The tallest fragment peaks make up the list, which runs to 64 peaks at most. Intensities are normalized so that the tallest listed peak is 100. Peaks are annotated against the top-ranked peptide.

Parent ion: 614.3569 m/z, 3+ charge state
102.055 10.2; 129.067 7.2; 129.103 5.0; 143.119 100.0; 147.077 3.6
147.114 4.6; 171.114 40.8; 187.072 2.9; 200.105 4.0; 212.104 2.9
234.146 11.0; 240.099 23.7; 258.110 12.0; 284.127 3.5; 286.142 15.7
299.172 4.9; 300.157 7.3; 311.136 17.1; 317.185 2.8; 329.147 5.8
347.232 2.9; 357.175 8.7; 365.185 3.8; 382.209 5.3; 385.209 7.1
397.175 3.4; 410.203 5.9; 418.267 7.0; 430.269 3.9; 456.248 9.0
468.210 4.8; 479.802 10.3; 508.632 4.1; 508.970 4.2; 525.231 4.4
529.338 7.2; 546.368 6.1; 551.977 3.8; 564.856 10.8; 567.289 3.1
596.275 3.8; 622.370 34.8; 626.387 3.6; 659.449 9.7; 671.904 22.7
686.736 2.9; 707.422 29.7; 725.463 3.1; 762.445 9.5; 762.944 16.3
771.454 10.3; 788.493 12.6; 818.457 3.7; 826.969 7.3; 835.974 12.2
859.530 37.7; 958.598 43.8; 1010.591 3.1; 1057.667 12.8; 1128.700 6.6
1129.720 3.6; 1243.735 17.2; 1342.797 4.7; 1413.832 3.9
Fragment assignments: 147.11 is y1, 234.15 is y2, 347.23 is y3, 418.27 is y4, 546.37 is y5, 659.45 is y6, 788.49 is y7, 859.53 is y8, 430.27 is y8++, 958.60 is y9, 479.80 is y9++, 1057.67 is y10, 529.34 is y10++, 1128.70 is y11, 564.86 is y11++, 1243.74 is y12, 622.37 is y12++, 1342.80 is y13, 671.90 is y13++, 1413.83 is y14, 707.42 is y14++, 771.45 is y15++, 835.97 is y16++, 171.11 is b2, 300.16 is b3, 129.10 is y1-H2O, 762.45 is y15-H2O++, 762.94 is y15-NH3++, 826.97 is y16-H2O++, 410.20 is b4-H2O, 143.12 is a2, 187.07 is internal DA, 200.11 is internal QA, 240.10 is internal EQ-H2O, 258.11 is internal EQ, 286.14 is internal AVD, 299.17 is internal QAV, 311.14 is internal EQA-H2O, 329.15 is internal EQA, 385.21 is internal VDAV, 102.06 is imm E
Hits: {"GIEQAVDAVVAELKAISK": 0.99}
Mods: none | Calculated monoisotopic mass: 1840.0306 Da | Mass error: +9.9 ppm | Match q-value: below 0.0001

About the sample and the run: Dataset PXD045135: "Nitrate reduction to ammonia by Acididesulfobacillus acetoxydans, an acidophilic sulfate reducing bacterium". This one is from Acididesulfobacillus acetoxydans. Experimental condition: strain: DSM 29876; material: cells; medium: anoxic basal medium with glycerol and yeast extract; time: mid-exponential phase; treatment: sulfate as electron acceptor (20 mM sulfate). Cleavage enzyme: trypsin. Spectra from Orbitrap Exploris 480, fragmentation method HCD.